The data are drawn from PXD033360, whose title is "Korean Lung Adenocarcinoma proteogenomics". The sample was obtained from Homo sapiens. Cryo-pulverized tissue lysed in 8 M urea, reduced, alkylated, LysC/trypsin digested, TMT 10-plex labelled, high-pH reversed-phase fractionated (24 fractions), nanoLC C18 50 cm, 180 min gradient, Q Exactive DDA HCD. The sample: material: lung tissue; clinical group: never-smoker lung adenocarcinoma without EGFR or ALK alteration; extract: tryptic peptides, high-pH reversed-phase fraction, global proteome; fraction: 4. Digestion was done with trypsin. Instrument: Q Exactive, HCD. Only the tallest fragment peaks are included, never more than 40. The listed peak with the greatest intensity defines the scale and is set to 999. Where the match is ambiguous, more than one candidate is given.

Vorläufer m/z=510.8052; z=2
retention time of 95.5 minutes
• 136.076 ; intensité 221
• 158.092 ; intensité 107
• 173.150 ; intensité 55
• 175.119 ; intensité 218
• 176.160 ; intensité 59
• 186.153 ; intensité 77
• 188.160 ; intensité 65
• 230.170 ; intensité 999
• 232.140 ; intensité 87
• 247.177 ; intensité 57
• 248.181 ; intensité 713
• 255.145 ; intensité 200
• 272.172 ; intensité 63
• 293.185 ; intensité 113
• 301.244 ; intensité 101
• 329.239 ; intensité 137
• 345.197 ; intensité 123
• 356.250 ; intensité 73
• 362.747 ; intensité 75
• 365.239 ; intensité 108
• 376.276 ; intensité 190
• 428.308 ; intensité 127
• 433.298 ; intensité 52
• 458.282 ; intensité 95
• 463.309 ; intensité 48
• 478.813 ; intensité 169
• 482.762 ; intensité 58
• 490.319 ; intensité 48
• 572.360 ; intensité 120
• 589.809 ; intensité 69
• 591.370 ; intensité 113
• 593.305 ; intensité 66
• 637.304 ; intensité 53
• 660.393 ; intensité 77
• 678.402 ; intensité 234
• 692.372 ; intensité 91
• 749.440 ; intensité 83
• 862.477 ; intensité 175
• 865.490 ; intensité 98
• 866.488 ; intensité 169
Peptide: (tmt)-VVYSAPR
How sure: confident, 99%
Modified residues: a TMT 6/10/11-plex tag on the N-terminus
Monoisotopic mass: 1019.5967 Da
Precursor error: -0.8 ppm
Share of listed intensity explained: 49%
Backbone bonds with an ion: 6 of 6
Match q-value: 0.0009
From protein: Claudin-3 (CLDN3, O15551)
Neutral mass: 1019.596 Da
Fragment annotation: intact tag = 230.170, b4 = 678.402, imm(Y) = 136.076, y1 = 175.119, y2-NH3 = 255.145, b1 = 329.239, b2 = 428.308, b3 = 591.370, y1-NH3 = 158.092, a1 = 301.244, y6 = 692.372, b5 = 749.440, b4-H2O = 660.393, y5 = 593.305, y2 = 272.172